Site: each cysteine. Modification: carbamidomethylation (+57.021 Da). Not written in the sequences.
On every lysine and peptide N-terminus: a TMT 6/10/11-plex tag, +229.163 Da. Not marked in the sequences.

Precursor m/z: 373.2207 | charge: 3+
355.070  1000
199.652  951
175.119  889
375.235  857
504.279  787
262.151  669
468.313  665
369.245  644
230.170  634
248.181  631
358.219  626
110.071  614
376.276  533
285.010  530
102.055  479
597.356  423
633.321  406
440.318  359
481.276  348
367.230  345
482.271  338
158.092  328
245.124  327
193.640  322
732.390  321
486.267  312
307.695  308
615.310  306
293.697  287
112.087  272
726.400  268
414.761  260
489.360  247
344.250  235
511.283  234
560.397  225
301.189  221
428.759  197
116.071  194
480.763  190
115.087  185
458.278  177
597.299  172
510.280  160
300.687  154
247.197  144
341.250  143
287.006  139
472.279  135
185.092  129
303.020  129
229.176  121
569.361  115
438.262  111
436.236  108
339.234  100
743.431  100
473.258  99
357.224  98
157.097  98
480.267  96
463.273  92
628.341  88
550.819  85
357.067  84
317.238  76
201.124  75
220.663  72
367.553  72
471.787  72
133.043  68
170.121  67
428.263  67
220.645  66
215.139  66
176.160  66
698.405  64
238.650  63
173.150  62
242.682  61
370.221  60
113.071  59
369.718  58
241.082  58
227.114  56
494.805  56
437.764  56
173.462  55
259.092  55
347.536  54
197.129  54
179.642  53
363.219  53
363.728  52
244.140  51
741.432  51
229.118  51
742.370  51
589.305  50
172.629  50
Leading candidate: RVEELSR
Confidence: 0.90
Precursor mass error: -4.6 ppm
Matched intensity: 40%
Backbone bonds with an ion: 6 of 6
Observed mass: 1116.640 Da
Stretches of unproven order: none
Matched peaks:
m/z 102.055: imm(E)
m/z 112.087: imm(R-17)
m/z 158.092: y1-17
m/z 175.119: y1
m/z 193.640: b1^2
m/z 230.170: cleaved tag
m/z 244.140: y2-18
m/z 245.124: y2-17
m/z 262.151: y2
m/z 307.695: b3^2
m/z 357.224: y3-18
m/z 375.235: y3
m/z 428.759: b5^2
m/z 463.273: b6-18^2
m/z 468.313: b2-17
m/z 472.279: b6^2
m/z 486.267: y4-18
m/z 504.279: y4
m/z 597.356: b3-17
m/z 615.310: y5-18
m/z 633.321: y5
m/z 726.400: b4-17
m/z 732.390: y6
m/z 743.431: b4

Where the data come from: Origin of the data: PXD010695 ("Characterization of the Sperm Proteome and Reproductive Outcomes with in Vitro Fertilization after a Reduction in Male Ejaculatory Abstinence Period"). Derived from Homo sapiens. Recorded for this sample: material: sperm from semen; clinical group: normal. Cleaved with trypsin. Peptides were fragmented with HCD and the spectra were recorded on Orbitrap Fusion.